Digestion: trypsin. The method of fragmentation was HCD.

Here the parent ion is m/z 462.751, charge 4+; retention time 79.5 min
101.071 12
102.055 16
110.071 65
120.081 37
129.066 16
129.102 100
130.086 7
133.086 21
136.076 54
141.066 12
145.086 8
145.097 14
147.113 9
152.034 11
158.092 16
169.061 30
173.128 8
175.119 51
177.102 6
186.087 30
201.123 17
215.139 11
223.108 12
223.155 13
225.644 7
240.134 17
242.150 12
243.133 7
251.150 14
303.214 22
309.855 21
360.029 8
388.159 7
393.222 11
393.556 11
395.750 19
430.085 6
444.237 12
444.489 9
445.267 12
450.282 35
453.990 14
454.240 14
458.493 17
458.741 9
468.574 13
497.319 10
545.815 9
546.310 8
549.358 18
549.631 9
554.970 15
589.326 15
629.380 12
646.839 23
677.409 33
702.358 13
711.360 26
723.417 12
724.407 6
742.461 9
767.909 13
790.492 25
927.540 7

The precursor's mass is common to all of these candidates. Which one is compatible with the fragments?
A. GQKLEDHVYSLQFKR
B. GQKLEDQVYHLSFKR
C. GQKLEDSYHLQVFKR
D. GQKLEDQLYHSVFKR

Answer: C
For the b and y ions, the match counts are 12 for A, 11 for B, 16 for C and 12 for D.

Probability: 99%
Annotation: 110.071 is imm(H) | 136.076 is imm(Y) | 175.119 is y1 | 120.081 is imm(F) | 450.282 is y3 | 677.409 is y5 | 169.061 is b2-NH3 | 186.087 is b2 | 711.360 is y11++ | 790.492 is y6 | 646.839 is y10++ | 303.214 is y2 | 309.855 is y7+++ | 395.750 is y6++ | 458.493 is prec-NH3++++ | 102.055 is imm(E) | 158.092 is a2 | 554.970 is y13+++ | 589.326 is y9++ | 251.150 is int HL | 702.358 is y11-H2O++ | 223.155 is int HL-CO | 767.909 is y12++ | 242.150 is int LQ | 101.071 is imm(Q) | 393.556 is y9+++ M+1 | 393.222 is y9+++ | 215.139 is int LE-CO | 458.741 is prec-NH3++++ M+1 | 545.815 is y8++ | 225.644 is y3++ | 243.133 is int LE | 388.159 is int SYH